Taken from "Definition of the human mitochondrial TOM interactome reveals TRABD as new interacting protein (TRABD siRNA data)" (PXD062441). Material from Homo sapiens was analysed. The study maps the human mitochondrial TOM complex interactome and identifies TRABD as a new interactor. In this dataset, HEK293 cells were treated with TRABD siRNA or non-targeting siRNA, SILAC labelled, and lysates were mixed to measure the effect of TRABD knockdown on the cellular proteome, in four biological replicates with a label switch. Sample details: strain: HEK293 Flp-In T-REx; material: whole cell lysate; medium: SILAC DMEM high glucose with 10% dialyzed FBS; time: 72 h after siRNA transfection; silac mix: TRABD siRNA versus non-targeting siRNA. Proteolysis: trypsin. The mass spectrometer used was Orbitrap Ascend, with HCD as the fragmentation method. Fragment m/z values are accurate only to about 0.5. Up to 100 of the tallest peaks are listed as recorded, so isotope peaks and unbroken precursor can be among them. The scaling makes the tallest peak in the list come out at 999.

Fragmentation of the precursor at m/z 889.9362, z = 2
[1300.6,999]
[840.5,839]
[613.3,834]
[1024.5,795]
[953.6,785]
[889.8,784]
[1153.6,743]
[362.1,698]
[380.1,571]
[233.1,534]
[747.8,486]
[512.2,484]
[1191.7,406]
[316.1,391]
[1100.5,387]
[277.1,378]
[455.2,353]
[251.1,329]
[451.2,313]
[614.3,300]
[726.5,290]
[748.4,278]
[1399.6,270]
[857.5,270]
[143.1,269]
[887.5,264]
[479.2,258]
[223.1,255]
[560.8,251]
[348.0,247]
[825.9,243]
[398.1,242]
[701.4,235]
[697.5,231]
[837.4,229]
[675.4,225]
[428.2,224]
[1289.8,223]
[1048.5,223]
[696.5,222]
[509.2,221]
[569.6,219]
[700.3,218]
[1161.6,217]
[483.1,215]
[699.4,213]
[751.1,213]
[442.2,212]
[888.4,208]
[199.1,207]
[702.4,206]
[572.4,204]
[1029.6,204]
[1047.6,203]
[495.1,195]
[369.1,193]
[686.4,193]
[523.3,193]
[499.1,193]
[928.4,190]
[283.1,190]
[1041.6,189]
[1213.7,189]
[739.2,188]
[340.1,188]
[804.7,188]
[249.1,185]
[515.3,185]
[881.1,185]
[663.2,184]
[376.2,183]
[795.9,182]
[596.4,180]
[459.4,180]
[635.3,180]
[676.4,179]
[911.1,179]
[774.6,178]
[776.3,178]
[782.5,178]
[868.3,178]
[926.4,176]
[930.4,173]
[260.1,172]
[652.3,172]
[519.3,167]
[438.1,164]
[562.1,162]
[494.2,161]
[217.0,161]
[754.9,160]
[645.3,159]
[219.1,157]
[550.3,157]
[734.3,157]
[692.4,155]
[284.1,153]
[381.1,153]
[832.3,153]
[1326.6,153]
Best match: YSEVFEAINITNNEK(+8.01), 0.99
Calculated monoisotopic mass: 1777.8614 Da | Precursor mass error: -2.0 ppm | Measured neutral mass: 1777.858 Da | Stretches of unproven order: Y1-S2, E14-K15
Annotated peaks: 223.1 is a2 | 233.1 is b2-H2O | 251.1 is b2 | 284.1 is y2 | 362.1 is b3-H2O | 380.1 is b3 | 381.1 is b3 iso1 | 398.1 is y3 | 451.2 is a4 | 479.2 is b4 | 494.2 is y4-H2O | 512.2 is y4 | 613.3 is y5 | 614.3 is y5 iso1 | 700.3 is y12++ | 726.5 is y6 | 840.5 is y7 | 881.1 is parent-H2O++ | 953.6 is y8 | 1024.5 is y9 | 1153.6 is y10 | 1300.6 is y11 | 1399.6 is y12